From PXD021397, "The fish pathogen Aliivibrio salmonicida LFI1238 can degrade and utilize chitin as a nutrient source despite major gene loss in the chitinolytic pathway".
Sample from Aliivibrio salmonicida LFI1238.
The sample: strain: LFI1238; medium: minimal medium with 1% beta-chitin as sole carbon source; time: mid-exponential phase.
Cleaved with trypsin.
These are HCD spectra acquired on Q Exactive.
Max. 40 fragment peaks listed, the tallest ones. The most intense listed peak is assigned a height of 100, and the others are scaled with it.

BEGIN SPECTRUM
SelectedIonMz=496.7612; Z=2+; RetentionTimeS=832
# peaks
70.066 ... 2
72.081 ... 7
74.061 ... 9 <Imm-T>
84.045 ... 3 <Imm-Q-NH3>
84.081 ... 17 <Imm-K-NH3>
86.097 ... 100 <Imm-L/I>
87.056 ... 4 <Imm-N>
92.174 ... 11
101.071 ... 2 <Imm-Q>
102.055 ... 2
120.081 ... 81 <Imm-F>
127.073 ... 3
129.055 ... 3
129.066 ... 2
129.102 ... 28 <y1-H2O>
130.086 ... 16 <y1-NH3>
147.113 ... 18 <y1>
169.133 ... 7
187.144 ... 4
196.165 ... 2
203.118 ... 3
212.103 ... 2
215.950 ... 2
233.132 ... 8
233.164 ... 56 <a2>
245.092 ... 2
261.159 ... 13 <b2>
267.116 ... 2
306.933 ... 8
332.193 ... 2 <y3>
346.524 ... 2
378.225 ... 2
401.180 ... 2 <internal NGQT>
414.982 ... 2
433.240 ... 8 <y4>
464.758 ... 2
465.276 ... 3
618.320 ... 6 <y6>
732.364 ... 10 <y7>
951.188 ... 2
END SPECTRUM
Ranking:
  LFNGQTNAK [confident]
Molecular formula: C43H69N13O14
Theoretical neutral mass: 991.5087 Da
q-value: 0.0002
Protein: Glutathione reductase (gor, B6EP79)
Precursor neutral mass: 991.508 Da